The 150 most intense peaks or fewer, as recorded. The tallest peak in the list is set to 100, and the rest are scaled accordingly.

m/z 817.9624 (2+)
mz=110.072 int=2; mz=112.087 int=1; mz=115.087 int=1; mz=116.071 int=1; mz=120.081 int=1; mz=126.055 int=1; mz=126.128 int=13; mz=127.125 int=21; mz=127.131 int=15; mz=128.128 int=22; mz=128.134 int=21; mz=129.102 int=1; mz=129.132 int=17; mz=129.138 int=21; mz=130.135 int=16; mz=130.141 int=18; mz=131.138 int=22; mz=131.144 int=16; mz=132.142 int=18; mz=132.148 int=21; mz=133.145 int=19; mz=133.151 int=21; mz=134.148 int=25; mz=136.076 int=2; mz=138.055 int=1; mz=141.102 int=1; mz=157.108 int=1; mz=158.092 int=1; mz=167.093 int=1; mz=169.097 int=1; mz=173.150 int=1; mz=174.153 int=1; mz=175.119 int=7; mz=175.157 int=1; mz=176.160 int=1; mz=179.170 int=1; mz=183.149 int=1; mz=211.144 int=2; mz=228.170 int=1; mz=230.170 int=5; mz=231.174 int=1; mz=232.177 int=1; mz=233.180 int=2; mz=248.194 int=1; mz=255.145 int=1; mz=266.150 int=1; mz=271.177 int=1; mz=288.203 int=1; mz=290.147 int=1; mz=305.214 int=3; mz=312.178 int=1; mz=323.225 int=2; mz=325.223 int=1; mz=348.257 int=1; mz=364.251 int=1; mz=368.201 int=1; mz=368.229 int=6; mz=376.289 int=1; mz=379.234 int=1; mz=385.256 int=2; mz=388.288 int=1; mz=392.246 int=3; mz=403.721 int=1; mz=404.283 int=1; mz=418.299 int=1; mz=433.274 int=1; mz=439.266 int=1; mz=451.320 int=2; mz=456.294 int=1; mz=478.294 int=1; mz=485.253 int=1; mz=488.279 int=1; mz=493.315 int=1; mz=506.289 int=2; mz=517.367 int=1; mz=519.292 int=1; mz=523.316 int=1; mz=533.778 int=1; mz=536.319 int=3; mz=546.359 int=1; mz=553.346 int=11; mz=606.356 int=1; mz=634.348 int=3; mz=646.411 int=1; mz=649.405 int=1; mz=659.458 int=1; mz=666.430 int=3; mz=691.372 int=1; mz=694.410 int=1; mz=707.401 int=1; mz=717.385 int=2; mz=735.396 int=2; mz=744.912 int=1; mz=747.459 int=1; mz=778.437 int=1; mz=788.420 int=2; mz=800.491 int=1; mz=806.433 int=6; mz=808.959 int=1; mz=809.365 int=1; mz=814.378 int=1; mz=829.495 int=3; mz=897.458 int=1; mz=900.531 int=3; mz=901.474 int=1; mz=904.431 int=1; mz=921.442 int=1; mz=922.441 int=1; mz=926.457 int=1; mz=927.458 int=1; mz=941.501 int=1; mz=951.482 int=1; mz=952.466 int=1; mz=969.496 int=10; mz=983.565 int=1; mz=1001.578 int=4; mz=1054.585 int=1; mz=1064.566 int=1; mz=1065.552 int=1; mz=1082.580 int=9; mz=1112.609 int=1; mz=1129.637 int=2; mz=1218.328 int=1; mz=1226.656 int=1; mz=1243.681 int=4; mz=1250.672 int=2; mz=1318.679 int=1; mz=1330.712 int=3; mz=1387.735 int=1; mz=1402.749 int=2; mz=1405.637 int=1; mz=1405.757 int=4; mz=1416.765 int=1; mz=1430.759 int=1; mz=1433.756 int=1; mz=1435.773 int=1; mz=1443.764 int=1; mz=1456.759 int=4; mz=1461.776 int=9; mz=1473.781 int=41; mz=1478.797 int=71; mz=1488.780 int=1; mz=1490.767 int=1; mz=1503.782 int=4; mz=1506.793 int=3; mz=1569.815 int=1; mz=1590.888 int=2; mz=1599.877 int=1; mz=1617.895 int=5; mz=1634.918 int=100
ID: (tmtpro)-SNQTAYIPAPLR [high, 99%]
Chemical formula: C67[13C]7H120N18[15N]2O21
Bond coverage: 11 of 11
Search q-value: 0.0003
Organism: Python bivittatus
Residues the ladder does not order: none
Identified fragments: 1634.918 -> precursor, 134.148 -> reporter, 128.128 -> reporter, 131.138 -> reporter, 133.151 -> reporter, 128.134 -> reporter, 129.138 -> reporter, 127.125 -> reporter, 132.148 -> reporter, 133.145 -> reporter, 132.142 -> reporter, 130.141 -> reporter, 129.132 -> reporter, 130.135 -> reporter, 131.144 -> reporter, 127.131 -> reporter, 126.128 -> reporter, 553.346 -> y5, 969.496 -> b6, 1082.580 -> b7, 175.119 -> y1, 368.229 -> y3-NH3, 806.433 -> b5, 1001.578 -> y9, 1243.681 -> y11, 305.214 -> cleaved tag, 392.246 -> b1, 900.531 -> y8, 536.319 -> y5-NH3, 829.495 -> y7, 634.348 -> b3, 666.430 -> y6, 136.076 -> immonium Y, 788.420 -> b5-H2O, 385.256 -> y3, 735.396 -> b4, 1129.637 -> y10, 506.289 -> b2, 1250.672 -> b9, 717.385 -> b4-H2O, 808.959 -> precursor-H2O^2+, 941.501 -> a6, 1054.585 -> a7, 1226.656 -> y11-NH3, 112.087 -> immonium R-NH3, 606.356 -> a3, 158.092 -> y1-NH3, 1112.609 -> y10-NH3, 456.294 -> y4, 364.251 -> a1, 157.108 -> y1-H2O, 288.203 -> y2, 778.437 -> a5, 271.177 -> y2-NH3, 952.466 -> b6-NH3, 707.401 -> a4, 1064.566 -> b7-H2O, 379.234 -> IPAP internal, 649.405 -> y6-NH3, 266.150 -> PAP internal, 478.294 -> a2, 439.266 -> y4-NH3, 951.482 -> b6-H2O, 983.565 -> y9-H2O, 1065.552 -> b7-NH3, 488.279 -> b2-H2O

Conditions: Species of origin: Python bivittatus. Experimental condition: material: heart ventricle tissue; mixed: pooled feeding timepoints (TMT multiplex). Protein cleavage by trypsin. The mass spectrometer used for acquisition was Q Exactive HF-X. Fragment m/z values are singly charged equivalents where a charge could be assigned, and as recorded otherwise.